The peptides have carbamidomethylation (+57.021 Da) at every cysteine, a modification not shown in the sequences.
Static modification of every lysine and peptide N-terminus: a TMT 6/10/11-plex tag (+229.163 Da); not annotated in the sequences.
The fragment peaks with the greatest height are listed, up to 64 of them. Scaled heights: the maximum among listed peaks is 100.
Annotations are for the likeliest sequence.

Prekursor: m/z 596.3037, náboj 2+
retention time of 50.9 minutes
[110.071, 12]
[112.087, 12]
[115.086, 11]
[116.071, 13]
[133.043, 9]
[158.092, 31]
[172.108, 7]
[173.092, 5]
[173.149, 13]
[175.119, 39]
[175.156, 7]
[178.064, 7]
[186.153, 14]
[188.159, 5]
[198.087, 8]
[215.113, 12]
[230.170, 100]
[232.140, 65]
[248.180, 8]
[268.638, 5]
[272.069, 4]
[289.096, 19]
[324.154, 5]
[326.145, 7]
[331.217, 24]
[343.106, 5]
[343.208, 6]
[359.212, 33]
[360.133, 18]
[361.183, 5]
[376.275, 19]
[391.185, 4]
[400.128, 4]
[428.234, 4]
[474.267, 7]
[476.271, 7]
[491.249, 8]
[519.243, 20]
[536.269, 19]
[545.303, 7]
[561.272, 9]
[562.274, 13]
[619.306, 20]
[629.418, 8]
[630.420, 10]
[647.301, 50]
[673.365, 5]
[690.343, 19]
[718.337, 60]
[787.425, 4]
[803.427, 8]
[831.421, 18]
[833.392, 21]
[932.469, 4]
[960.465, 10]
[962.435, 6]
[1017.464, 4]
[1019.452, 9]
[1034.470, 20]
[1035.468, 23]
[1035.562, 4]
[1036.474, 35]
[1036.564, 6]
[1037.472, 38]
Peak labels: 175.119 y(1) +R, 232.140 y(2) +G, 361.183 y(3) +E, 474.267 y(4) +L, 545.303 y(5) +A, 673.365 y(6) +Q, 833.392 y(7) +C, 359.212 b(1) +E, 519.243 b(2) +C, 647.301 b(3) +Q, 718.337 b(4) +A, 831.421 b(5) +L, 960.465 b(6) +E, 158.092 y(1)-NH3, 215.113 y(2)-NH3, 331.217 a(1), 491.249 a(2), 619.306 a(3), 690.343 a(4), 803.427 a(5), 932.469 a(6), 289.096 int. CQ, 360.133 int. CQA, 112.087 Imm-R-NH3, 133.043 Imm-C(cam), 230.170 whole tag
Suggested sequence: ECQALEGR (confidence 0.99)
Modifications: only the fixed ones | Calculated mass: 1190.5917 Da | Error: +1.0 ppm | Bond coverage: 7 of 7 | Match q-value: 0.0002 | Protein match: NF-kappa-B essential modulator (IKBKG, Q9Y6K9) | Protein positions: 166-173 | Protein's organism: Homo sapiens | Observed mass: 1190.593 Da

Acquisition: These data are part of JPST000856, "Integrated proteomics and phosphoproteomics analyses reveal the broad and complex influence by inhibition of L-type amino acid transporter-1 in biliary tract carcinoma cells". The sample under study is from Homo sapiens. Sample details: strain: KKU-055; material: biliary tract cancer cells; extract: whole proteome. Proteins were subjected to digestion with trypsin. Measured on Q Exactive.